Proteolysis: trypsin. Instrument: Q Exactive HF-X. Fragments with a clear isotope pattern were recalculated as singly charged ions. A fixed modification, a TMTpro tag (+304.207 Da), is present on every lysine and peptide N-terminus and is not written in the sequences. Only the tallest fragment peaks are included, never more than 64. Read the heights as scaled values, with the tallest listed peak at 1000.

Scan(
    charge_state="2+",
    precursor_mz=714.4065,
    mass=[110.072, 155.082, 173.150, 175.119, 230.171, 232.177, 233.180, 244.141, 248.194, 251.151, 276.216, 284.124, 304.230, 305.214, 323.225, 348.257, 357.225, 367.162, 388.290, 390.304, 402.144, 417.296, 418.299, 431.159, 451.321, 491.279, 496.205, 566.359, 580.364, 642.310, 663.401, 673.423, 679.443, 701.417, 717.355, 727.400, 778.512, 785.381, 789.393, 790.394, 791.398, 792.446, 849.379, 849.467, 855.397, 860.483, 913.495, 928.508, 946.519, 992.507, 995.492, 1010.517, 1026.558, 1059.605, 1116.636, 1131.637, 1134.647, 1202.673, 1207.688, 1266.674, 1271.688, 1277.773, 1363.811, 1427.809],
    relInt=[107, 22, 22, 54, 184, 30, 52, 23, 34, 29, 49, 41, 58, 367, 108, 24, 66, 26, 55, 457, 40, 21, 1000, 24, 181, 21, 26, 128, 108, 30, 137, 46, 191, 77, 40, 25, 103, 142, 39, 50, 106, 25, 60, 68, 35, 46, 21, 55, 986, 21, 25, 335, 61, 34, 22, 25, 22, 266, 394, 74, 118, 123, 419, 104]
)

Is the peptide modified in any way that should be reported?
Yes, the peptide has oxidation on M5.

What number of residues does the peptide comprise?
It contains 7 residues.

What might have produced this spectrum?
LPGEM(ox)EK, secure

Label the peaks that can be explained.
mz,ion
284.12,int PGE
305.21,whole tag
390.30,a1
418.30,b1
431.16,int PGEM(ox)
451.32,y1
580.36,y2
663.40,y3-64
673.42,a4
701.42,b4
727.40,y3
792.45,y4-64
849.47,y5-64
913.50,b6-64
946.52,y6-64
992.51,y6-18
1010.52,y6
1427.81,precursor

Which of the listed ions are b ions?
b1 and b4.

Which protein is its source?
Lysophospholipase-like protein 1 (LYPLAL1, Q5VWZ2), residues 229 to 235.